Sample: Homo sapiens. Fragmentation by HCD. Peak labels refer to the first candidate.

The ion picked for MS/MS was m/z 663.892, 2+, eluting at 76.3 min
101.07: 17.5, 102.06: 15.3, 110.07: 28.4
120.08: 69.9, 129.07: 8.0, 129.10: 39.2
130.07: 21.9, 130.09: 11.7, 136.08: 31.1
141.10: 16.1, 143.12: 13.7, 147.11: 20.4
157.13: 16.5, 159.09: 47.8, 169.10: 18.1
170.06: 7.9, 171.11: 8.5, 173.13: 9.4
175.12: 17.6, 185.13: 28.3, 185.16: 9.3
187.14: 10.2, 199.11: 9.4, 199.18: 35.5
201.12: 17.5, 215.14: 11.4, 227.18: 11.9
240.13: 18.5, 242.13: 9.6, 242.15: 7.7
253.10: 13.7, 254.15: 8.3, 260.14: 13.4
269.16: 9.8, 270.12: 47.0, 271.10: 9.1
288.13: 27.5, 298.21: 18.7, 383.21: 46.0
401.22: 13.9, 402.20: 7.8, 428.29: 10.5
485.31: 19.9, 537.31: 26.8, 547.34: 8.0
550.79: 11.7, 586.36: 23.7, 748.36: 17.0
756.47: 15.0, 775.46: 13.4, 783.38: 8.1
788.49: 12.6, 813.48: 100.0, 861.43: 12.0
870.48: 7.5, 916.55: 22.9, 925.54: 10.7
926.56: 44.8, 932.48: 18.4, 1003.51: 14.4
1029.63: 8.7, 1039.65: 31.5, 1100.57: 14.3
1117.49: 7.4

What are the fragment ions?
mz,ion
129.10,y1-H2O
130.09,y1-NH3
147.11,y1
159.09,immonium W
201.12,y2-NH3
260.14,a2
270.12,b2-H2O
288.13,b2
383.21,b3-H2O
401.22,b3
428.29,y4
485.31,y5
586.36,y6
756.47,y8
813.48,y9
926.56,y10
1039.65,y11

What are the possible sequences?
WTLIGGITGPIAK
Chance of being right: 0.99

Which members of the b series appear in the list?
b2 and b3.

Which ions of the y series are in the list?
y1, y4, y5, y6, y8, y9, y10 and y11.